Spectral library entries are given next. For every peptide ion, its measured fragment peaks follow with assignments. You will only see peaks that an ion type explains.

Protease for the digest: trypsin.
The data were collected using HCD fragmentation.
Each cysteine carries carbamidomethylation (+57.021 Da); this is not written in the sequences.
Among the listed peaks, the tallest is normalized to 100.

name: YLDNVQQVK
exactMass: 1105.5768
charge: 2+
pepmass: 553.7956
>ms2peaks
147.112, 14 "y1"
201.123, 5 "internal-LD-CO"
228.134, 5 "internal-VQ"
229.117, 3 "internal-LD"
230.077, 15 "internal-DN"
246.181, 4 "y2"
249.159, 100 "a2"
257.123, 9 "internal-QQ"
277.154, 14 "b2"
329.148, 14 "internal-DNV"
343.162, 3 "internal-LDN"
356.191, 5 "internal-VQQ"
356.229, 10 "y3-H2O"
357.213, 12 "y3-NH3"
374.240, 13 "y3"
392.182, 4 "b3"
457.203, 4 "internal-DNVQ"
484.288, 8 "y4-H2O"
485.273, 17 "y4-NH3"
502.301, 17 "y4"
601.367, 14 "y5"
715.410, 19 "y6"
813.417, 10 "y7-NH3"
830.436, 81 "y7"
843.394, 3 "b7-H2O"
943.521, 20 "y8"
P(correct): 0.99